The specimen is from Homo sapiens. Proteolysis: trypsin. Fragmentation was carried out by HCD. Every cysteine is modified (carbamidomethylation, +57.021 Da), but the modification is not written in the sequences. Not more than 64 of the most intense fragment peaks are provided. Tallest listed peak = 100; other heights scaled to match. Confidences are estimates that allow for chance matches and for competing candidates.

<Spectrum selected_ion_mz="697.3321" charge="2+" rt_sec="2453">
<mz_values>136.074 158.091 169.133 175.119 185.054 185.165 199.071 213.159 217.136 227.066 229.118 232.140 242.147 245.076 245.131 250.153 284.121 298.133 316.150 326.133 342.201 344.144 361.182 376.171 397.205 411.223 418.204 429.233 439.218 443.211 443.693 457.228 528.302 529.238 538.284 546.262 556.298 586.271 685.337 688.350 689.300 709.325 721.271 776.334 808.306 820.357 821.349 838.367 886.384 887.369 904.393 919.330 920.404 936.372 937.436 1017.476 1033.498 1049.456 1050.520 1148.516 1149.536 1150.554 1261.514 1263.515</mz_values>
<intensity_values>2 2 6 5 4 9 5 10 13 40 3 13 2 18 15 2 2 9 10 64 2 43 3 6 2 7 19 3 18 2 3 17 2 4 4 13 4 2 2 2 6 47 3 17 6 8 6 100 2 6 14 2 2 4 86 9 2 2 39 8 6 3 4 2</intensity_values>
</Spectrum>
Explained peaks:
y7	838.367
y8	937.436
b3-H2O	326.133
y6	709.325
b3	344.144
b2-H2O	227.066
y9	1050.520
y4	418.204
b4-H2O	439.218
b2	245.076
b4	457.228
y2	232.140
y5	546.262
internal VL	213.159
a3	316.150
internal VL-CO	185.165
y7-H2O	820.357
y1	175.119
b5-H2O	538.284
y5-NH3	529.238
b5	556.298
internal VE	229.118
y3	361.182
a4	429.233
internal LVE	342.201
y8-NH3	920.404
immonium Y	136.074
a5	528.302
y1-NH3	158.091
b6	685.337
Leading candidate: [+42.0106]-SDVLVEYQGEGR
Match confidence: confident, 99%
Precursor error: -1.8 ppm; Intensity explained: 76%; Cleavages seen: 10 of 11; Source protein: N-acetylglucosamine-6-sulfatase (GNS, P15586); Protein positions: 410-421; Protein's organism: Homo sapiens; Residues whose order the peaks leave open: S1-D2